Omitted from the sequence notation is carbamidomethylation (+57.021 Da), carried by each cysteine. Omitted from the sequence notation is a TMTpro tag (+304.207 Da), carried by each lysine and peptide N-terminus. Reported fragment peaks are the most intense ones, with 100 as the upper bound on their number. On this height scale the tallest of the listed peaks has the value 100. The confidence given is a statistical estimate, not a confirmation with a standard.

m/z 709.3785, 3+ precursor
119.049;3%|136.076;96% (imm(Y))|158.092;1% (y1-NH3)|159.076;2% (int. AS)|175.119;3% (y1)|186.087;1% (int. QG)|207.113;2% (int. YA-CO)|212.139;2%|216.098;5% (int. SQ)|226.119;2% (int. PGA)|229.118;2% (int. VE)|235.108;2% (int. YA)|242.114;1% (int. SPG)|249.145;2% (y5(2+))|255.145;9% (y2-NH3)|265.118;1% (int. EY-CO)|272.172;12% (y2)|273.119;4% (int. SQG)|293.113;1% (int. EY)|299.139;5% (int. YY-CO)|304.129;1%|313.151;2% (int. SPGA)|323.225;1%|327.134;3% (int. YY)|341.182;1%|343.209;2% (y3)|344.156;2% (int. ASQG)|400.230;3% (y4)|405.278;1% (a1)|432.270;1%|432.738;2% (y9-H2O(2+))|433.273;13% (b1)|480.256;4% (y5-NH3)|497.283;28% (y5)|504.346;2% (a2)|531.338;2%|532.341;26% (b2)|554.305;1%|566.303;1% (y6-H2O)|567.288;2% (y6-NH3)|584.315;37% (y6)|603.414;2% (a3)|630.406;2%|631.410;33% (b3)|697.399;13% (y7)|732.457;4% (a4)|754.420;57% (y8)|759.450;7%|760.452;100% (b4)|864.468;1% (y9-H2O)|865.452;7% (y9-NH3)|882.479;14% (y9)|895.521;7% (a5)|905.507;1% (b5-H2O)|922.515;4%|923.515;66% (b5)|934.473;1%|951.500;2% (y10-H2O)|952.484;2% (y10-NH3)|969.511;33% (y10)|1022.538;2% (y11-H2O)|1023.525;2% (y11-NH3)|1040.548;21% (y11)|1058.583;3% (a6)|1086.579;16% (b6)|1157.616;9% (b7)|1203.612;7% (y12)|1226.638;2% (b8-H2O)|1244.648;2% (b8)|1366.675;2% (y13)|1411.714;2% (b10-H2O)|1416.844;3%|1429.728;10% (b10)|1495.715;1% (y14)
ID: QVVEYYASQGISPGAPR (almost certain, 99%)
Precursor mass error: +0.4 ppm
Intensity explained: 96%
Backbone bonds with an ion: 16 of 16
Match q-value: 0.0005
Species: Rattus norvegicus

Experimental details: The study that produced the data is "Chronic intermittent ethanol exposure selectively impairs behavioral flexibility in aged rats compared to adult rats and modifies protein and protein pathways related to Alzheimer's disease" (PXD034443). This sample is of Rattus norvegicus origin. Sample conditions: material: hippocampus; time: aged (70 weeks old at start); tmt mix: ethanol gavage and water gavage rats; fraction: 3. Protein cleavage by trypsin. Mass spectrometer: Q Exactive HF.